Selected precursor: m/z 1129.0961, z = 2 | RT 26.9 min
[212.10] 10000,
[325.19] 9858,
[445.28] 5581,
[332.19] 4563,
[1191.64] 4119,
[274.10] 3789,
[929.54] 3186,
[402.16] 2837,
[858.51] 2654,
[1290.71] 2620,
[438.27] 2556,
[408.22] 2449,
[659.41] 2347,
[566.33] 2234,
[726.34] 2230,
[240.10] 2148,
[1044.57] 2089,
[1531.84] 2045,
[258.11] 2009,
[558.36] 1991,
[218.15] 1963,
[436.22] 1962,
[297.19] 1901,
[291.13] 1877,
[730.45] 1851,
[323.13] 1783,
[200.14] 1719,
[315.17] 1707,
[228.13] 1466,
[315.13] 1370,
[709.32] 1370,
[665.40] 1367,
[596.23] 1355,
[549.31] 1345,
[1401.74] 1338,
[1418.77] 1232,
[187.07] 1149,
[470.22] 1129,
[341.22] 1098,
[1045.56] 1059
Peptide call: SGEQPNILQVFDAGAATIINAK (firm, 99%)
Modified residues: none; Formula: C99H161N27O33; Theoretical neutral mass: 2256.1750 Da; Bonds covered: 15 of 21; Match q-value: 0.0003; Order not fixed by the main ion series: S1-E3, P5-I7, G14-A15, A21-K22
Assignments: internal GE (187.07), y2-H2O+ (200.14), internal PN (212.10), y2+ (218.15), internal NI (228.13), internal EQ-H2O (240.10), internal EQ (258.11), b3+ (274.10), internal GEQ (315.13), y3-NH3+ (315.17), internal PNI (325.19), y3+ (332.19), internal NIL (341.22), b4+ (402.16), internal PNIL (438.27), y4+ (445.28), y5+ (558.36), internal PNILQ (566.33), b6-NH3+ (596.23), y6+ (659.41), internal PNILQV (665.40), b7-NH3+ (709.32), b7+ (726.34), y7+ (730.45), y9+ (858.51), y10+ (929.54), y11+ (1044.57), y12+ (1191.64), y13+ (1290.71), y14-NH3+ (1401.74), y14+ (1418.77), y15+ (1531.84)

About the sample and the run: Peptides were generated by digestion with trypsin. The fragmentation method was HCD, and the measurements were made on Q Exactive.